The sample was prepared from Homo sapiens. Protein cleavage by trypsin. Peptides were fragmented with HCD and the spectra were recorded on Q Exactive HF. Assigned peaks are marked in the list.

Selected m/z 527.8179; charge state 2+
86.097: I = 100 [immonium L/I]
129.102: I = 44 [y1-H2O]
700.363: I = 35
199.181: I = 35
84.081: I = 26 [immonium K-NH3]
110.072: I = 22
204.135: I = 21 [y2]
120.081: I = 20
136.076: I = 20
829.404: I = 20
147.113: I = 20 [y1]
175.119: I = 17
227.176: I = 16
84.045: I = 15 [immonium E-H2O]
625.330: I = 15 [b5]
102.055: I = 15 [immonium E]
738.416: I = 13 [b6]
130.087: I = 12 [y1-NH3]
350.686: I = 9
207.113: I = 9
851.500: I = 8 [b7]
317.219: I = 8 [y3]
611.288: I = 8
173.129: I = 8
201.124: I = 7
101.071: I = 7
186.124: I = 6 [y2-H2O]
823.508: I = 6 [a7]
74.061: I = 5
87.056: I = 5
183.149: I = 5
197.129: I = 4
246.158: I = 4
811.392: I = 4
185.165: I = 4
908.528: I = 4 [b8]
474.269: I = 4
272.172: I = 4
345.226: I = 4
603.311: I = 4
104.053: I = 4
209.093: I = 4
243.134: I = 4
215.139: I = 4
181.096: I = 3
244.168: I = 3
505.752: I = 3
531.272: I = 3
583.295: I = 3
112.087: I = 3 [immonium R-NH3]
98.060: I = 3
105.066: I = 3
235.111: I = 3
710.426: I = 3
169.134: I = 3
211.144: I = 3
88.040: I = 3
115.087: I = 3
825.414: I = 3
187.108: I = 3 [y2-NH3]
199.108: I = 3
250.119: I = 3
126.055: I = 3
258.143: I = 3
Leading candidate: RIPEEILGK
Confidence in the match: 0.99
PTMs: none | Theoretical neutral mass: 1053.6182 Da | Bonds covered: 4 of 8 | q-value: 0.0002 | From protein: Dual specificity mitogen-activated protein kinase kinase 2 (MAP2K2, P36507) | Organism: Homo sapiens | Residues the ladder does not order: R1-E5